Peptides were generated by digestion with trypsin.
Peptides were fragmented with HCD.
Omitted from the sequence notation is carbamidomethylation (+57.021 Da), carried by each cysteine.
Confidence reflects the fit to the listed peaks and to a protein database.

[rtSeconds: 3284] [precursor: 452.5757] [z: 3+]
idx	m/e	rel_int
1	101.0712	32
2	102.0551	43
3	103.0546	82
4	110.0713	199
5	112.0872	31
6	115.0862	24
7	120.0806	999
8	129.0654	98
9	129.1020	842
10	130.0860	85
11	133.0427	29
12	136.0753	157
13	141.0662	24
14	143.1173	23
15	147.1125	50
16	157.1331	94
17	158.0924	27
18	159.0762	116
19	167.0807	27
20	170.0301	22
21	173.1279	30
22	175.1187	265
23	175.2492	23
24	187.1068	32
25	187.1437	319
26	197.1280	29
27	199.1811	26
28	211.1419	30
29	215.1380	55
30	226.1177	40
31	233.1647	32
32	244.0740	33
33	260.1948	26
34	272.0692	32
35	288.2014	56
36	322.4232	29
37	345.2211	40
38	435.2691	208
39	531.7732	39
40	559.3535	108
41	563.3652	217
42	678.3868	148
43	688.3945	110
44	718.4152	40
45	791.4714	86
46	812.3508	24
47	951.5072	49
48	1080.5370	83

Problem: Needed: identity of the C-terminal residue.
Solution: R, that is, arginine.

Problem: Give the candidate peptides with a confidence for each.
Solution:
#1 FKECLDKFLR, probability 0.99

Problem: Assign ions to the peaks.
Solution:
175.1187 → y1
288.2014 → y2
435.2691 → y3
563.3652 → y4
678.3868 → y5
791.4714 → y6
951.5072 → y7
1080.5370 → y8
158.0924 → y1-NH3
531.7732 → y8-H2O++
102.0551 → Imm-E
112.0872 → Imm-R-NH3
120.0806 → Imm-F
133.0427 → Imm-C(cam)

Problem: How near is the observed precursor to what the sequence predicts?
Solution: We calculate m/z 452.5762, so the error is -1.1 ppm.